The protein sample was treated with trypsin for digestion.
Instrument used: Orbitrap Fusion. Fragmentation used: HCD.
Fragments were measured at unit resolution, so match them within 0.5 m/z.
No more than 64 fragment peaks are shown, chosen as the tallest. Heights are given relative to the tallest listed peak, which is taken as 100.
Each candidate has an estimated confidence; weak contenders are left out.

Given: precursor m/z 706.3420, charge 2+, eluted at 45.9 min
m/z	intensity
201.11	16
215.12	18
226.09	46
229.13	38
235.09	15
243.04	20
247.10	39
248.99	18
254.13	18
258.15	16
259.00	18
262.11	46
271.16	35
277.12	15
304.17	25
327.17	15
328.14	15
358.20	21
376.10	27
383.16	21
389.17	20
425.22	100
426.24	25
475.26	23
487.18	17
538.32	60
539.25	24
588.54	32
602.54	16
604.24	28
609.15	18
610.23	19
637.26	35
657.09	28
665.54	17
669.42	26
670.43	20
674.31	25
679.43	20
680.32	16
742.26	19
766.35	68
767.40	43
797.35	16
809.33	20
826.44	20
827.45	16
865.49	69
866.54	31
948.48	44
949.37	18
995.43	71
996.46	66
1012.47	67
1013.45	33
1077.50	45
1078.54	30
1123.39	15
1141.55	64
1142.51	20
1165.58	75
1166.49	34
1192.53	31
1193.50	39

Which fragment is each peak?
425.22  y3
865.49  y7
766.35  y6
1012.47  y8
1141.55  y9
538.32  y4
262.11  y2
767.40  y6 iso1
637.26  y5
271.16  b3
1013.45  y8 iso1
866.54  y7 iso1
426.24  y3 iso1
539.25  y4 iso1
383.16  b4-NH3
1142.51  y9 iso1
254.13  b3-NH3

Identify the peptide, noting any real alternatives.
GNVEM[Oxidation]VEVIYDK (confidence 99%)

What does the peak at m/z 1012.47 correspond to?
The signal at m/z 1012.47 corresponds to y8, namely the last 8 residues (MVEVIYDK), charge 1+.

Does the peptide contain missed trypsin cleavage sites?
None present.

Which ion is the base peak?
Peak m/z 425.22 -> y3: the last 3 residues (YDK), charge 1+.